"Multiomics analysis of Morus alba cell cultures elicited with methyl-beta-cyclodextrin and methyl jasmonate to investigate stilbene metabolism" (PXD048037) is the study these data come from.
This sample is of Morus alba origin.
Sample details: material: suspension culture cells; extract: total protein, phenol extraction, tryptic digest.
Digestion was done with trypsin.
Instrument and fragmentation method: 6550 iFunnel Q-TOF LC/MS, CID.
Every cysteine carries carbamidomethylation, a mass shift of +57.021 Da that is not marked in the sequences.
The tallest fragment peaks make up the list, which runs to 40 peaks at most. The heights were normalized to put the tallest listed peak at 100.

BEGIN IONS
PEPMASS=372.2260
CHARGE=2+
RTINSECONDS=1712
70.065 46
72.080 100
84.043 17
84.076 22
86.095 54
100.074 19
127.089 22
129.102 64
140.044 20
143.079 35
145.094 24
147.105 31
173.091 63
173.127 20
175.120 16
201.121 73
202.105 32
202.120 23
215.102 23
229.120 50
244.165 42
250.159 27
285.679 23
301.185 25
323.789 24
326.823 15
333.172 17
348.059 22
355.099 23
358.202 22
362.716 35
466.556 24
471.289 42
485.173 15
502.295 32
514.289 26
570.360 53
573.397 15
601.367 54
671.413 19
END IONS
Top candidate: AAVDIVR
Conf.: 55%
Runners-up: ATVNLPK isolated at M+1 [5%]
Different peptides fit this precursor.
Precursor neutral mass: 742.437 Da
Assignments under the best match: imm V 72.08; imm L/I 86.10; b2 143.08; y1 175.12; y5++ 301.19; y4 502.30; y5 601.37